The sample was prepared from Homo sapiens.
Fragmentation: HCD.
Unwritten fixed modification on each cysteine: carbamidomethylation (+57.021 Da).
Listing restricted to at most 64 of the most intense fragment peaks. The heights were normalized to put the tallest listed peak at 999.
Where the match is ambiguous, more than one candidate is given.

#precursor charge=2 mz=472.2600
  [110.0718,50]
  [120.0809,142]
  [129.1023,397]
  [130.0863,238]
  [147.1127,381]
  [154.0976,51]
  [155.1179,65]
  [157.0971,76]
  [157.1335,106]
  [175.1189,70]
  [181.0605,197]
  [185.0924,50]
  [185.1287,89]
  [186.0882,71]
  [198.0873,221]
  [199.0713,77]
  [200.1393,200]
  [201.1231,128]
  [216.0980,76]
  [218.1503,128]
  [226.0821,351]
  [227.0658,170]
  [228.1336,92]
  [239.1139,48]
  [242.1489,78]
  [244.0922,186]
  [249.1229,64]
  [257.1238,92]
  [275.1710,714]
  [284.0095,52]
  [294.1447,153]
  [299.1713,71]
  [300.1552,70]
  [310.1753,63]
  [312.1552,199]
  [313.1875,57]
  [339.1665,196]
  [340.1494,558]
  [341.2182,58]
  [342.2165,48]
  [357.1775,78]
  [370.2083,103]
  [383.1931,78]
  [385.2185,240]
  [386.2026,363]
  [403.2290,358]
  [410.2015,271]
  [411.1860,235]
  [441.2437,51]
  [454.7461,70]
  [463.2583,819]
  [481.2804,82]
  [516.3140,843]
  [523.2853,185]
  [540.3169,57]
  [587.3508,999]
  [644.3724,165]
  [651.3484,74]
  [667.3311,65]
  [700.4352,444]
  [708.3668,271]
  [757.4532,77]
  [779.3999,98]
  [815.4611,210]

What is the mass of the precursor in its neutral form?
It is 942.505 Da, since (m/z − 1.00728) × 2 gives that value.

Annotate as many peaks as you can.
  147.11 y1 +K
  218.15 y2 +A
  275.17 y3 +G
  403.23 y4 +Q
  516.31 y5 +L
  587.35 y6 +A
  700.44 y7 +L
  815.46 y8 +D
  244.09 b2 +QD
  357.18 b3 +L
  129.10 y1-18
  130.09 y1-17
  200.14 y2-18
  201.12 y2-17
  385.22 y4-18
  386.20 y4-17
  226.08 b2-18
  227.07 b2-17
  339.17 b3-18
  340.15 b3-17
  410.20 b4-18
  411.19 b4-17
  523.29 b5-18
  651.35 b6-18
  708.37 b7-18
  779.40 b8-18
  216.10 a2
  463.26 p-18^2+
  157.13 int(LA-28)
  185.13 int(LA)
  186.09 int(QG)
  242.15 int(LQ)
  257.12 int(QGA)
  299.17 int(LQG)
  300.16 int(DLA)
  313.19 int(ALQ)
  370.21 int(ALQG)

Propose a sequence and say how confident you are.
QDLALQGAK
ID confidence: probable
Lower-ranked matches: n/a

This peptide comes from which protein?
Chromogranin-A (CHGA, P10645), residues 80 to 88.

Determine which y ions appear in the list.
y1, y2, y3, y4, y5, y6, y7 and y8.

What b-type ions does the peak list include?
b2 and b3.